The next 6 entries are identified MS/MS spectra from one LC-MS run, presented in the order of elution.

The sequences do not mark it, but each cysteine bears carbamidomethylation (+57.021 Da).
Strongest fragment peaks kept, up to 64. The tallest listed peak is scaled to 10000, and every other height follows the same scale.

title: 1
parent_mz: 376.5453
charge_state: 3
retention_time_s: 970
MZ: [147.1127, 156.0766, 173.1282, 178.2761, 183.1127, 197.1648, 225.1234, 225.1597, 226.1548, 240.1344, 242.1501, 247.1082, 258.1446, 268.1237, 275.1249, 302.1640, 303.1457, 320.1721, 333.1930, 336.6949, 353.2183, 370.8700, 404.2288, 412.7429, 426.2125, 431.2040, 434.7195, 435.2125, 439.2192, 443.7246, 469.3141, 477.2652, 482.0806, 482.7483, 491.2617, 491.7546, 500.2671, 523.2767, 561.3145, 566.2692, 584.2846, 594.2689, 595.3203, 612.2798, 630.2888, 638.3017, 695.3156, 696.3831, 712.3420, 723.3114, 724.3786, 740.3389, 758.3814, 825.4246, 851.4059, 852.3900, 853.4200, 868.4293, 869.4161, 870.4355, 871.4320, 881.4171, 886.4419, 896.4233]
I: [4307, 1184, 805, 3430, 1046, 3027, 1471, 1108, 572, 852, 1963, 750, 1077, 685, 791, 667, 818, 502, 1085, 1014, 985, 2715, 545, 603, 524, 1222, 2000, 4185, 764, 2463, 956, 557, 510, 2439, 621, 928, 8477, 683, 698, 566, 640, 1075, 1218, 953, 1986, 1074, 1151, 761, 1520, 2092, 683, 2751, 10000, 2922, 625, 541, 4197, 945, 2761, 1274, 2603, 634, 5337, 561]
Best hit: KLQYRYEK (99%)
Chemical formula: C52H82N14O14
Fragment assignments:
y1 147.1127
y3 439.2192
y4 595.3203
y5 758.3814
y6 886.4419
y6²⁺ 443.7246
y7²⁺ 500.2671
b7²⁺ 491.2617
y2-H2O 258.1446
y6-H2O 868.4293
y6-NH3 869.4161
y6-H2O²⁺ 434.7195
y6-NH3²⁺ 435.2125
y7-NH3²⁺ 491.7546
b2-NH3 225.1597
b3-NH3 353.2183
b5-NH3²⁺ 336.6949
b7-NH3²⁺ 482.7483
precursor-NH3³⁺ 370.8700
int. LQ 242.1501
int. YR 320.1721
int. LQYR 561.3145
int. YRYE 612.2798

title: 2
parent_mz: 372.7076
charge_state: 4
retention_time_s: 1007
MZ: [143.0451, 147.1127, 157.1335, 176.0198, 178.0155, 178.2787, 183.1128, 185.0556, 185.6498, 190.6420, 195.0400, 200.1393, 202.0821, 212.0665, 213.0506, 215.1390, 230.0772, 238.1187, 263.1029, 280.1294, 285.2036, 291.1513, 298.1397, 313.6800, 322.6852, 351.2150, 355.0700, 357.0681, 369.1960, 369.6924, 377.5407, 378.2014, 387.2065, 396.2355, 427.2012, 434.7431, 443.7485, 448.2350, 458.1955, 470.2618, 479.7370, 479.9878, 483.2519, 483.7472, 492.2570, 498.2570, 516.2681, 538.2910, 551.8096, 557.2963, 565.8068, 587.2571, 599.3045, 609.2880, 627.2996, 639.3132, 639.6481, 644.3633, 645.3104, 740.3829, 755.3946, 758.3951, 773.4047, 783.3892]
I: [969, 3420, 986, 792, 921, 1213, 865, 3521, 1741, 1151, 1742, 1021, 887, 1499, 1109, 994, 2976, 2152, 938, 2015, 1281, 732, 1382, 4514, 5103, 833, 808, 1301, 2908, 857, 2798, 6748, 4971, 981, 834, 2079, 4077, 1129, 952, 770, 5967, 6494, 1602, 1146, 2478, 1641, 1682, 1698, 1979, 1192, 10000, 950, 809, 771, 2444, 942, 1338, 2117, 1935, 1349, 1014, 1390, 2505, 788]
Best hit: RKLEQDRFGPNK (90%)
Chemical formula: C64H106N22O19 | Protein match: Zinc finger C3H1 domain-containing protein (ZFC3H1, O60293) | Position in protein: 931-942
Fragment assignments:
y1 147.1127
b2 285.2036
b9²⁺ 565.8068
b9³⁺ 377.5407
b3-H2O²⁺ 190.6420
b9-NH3²⁺ 557.2963

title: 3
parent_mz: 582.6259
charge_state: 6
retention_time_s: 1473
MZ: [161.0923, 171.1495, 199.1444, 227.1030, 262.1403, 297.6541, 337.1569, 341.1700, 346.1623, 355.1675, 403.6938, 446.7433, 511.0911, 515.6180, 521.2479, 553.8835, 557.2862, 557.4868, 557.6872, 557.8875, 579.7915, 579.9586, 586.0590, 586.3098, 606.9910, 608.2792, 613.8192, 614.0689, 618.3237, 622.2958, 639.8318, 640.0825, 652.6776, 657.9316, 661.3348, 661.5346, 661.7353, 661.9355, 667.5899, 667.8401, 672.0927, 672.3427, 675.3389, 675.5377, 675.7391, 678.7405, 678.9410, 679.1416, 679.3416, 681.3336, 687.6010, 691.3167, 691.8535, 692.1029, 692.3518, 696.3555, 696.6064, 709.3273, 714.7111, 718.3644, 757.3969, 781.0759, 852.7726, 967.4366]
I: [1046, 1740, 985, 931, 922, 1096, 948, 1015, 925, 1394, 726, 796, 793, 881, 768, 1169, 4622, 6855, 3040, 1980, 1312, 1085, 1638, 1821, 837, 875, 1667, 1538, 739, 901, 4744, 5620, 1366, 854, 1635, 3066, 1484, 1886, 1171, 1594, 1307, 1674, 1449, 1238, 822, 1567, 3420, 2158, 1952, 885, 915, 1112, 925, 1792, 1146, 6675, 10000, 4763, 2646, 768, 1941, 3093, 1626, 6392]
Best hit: TSNRYSPESQAQSVHHQRPGSRVSPENLVDK (90%)
Chemical formula: C145H232N50O51 | Protein match: Nuclear receptor corepressor 1 (NCOR1, O75376) | Position in protein: 2097-2127
Fragment assignments:
y2 262.1403
y16³⁺ 606.9910
y17³⁺ 652.6776
y19³⁺ 714.7111
y20³⁺ 757.3969
y21³⁺ 781.0759
y23³⁺ 852.7726
b5 622.2958
b6 709.3273
b6²⁺ 355.1675
b7²⁺ 403.6938
y11-NH3²⁺ 613.8192
b6-H2O 691.3167
b6-H2O²⁺ 346.1623
a2 161.0923
a6 681.3336
precursor-NH3⁶⁺ 579.7915
int. SNRY 521.2479
precursor-NH3⁶⁺ iso1 579.9586

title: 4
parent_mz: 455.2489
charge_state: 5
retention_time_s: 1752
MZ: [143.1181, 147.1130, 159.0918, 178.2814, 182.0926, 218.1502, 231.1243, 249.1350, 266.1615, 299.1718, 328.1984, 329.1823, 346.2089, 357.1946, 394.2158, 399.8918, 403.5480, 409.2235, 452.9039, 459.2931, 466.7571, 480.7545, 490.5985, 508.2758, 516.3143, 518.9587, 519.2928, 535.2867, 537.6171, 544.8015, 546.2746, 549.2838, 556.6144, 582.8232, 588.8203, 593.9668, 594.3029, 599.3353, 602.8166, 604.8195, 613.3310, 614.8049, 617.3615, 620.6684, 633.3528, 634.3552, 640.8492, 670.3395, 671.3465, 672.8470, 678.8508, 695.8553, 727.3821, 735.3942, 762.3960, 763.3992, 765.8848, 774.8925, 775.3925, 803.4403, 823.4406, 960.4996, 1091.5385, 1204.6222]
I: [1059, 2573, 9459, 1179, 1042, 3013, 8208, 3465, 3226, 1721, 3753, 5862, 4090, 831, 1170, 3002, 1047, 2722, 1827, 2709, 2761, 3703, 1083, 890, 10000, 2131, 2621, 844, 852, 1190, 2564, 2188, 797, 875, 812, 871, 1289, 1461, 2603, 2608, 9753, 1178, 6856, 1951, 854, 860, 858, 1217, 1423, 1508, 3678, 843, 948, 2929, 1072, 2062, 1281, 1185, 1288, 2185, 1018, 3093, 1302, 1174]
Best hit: KHPDVVQRQHMLWTGIQAK (99%)
Chemical formula: C101H162N32O26S | Protein match: DNA-directed RNA polymerase III subunit RPC5 (POLR3E, Q9NVU0) | Position in protein: 411-429
Fragment assignments:
y1 147.1130
y2 218.1502
y3 346.2089
y4 459.2931
y5 516.3143
y6 617.3615
y7 803.4403
b2 266.1615
b9²⁺ 544.8015
b10²⁺ 613.3310
b10³⁺ 409.2235
b11²⁺ 678.8508
b11³⁺ 452.9039
b12²⁺ 735.3942
b12³⁺ 490.5985
y3-H2O 328.1984
y3-NH3 329.1823
b2-NH3 249.1350
b10-NH3²⁺ 604.8195
b11-NH3²⁺ 670.3395
int. GIQ 299.1718
W immonium 159.0918

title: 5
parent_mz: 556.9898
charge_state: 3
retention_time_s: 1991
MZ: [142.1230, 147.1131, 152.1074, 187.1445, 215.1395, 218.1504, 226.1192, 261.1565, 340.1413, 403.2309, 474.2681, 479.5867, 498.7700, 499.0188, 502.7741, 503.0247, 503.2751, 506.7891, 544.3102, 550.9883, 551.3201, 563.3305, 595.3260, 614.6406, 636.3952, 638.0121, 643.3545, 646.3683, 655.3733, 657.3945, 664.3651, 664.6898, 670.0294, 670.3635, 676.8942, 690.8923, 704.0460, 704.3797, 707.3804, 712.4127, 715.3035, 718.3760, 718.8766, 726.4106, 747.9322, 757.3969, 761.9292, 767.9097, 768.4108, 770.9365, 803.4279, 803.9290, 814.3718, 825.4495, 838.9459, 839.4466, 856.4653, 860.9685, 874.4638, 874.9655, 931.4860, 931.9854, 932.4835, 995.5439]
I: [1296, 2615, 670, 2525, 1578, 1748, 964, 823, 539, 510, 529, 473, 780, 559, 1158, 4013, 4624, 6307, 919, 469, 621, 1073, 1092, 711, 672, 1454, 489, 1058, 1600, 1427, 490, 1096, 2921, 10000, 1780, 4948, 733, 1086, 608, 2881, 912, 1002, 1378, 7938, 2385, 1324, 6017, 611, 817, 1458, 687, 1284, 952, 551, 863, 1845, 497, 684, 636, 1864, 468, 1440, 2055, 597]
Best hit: VRQRIPFDLPSAAAK (99%)
Chemical formula: C75H125N23O20 | Protein match: DNA annealing helicase and endonuclease ZRANB3 (ZRANB3, Q5FWF4) | Position in protein: 269-283
Fragment assignments:
y1 147.1131
y2 218.1504
y6 544.3102
y7 657.3945
b8²⁺ 506.7891
b9²⁺ 563.3305
b11²⁺ 655.3733
b12²⁺ 690.8923
b13²⁺ 726.4106
b14²⁺ 761.9292
b5-NH3 636.3952
b8-NH3 995.5439
b11-H2O²⁺ 646.3683
precursor-H2O³⁺ 550.9883
precursor-NH3³⁺ 551.3201
Likely interfering peptide: HWPFM(+15.99)VVNDAGRPK [z=3] - y6 643.3545, b5 715.3035, y7 757.3969, b6 814.3718, y8 856.4653

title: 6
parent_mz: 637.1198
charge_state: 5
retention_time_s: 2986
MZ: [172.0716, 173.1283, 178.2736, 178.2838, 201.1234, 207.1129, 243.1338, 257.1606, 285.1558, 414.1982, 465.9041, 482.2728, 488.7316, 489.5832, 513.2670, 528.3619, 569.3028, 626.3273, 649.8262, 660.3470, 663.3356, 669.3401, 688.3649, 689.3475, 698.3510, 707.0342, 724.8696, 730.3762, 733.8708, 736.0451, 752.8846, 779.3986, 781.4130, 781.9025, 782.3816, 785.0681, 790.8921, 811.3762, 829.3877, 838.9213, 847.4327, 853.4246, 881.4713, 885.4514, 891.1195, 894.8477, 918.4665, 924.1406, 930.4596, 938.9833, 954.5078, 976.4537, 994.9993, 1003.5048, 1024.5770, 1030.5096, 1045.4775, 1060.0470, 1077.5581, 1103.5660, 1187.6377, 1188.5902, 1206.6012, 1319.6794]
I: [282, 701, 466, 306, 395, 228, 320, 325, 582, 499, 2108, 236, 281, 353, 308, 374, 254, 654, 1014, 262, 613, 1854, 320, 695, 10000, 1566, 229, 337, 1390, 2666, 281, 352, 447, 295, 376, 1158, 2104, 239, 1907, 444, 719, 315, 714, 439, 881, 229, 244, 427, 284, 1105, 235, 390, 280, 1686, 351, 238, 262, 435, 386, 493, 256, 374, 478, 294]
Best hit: ERPVSEMFSLEDSIIEREMMIRNLEK (90%)
Chemical formula: C135H225N37O45S3
Fragment assignments:
y10²⁺ 660.3470
y11²⁺ 724.8696
y12²⁺ 781.4130
y14²⁺ 881.4713
y15²⁺ 938.9833
y15³⁺ 626.3273
y16²⁺ 1003.5048
y16³⁺ 669.3401
y17²⁺ 1060.0470
y17³⁺ 707.0342
y18²⁺ 1103.5660
y18³⁺ 736.0451
y19³⁺ 785.0681
b4 482.2728
b5 569.3028
b5²⁺ 285.1558
b6 698.3510
b7 829.3877
b8 976.4537
b8²⁺ 488.7316
y16-NH3²⁺ 994.9993
b7-H2O 811.3762
b9-H2O 1045.4775
int. SL-CO 173.1283
int. SL 201.1234
int. LE 243.1338

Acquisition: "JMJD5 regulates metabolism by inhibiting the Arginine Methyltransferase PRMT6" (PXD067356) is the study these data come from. The study covers Homo sapiens and Mus musculus. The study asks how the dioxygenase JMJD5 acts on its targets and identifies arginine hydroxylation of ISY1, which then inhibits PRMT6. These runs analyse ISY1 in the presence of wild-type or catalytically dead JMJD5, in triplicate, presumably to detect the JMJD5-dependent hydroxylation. Conditions of this sample: genotype: JMJD5 wild type. Proteins were digested with trypsin. Peptides were fragmented with HCD and the spectra were recorded on Orbitrap Fusion Lumos.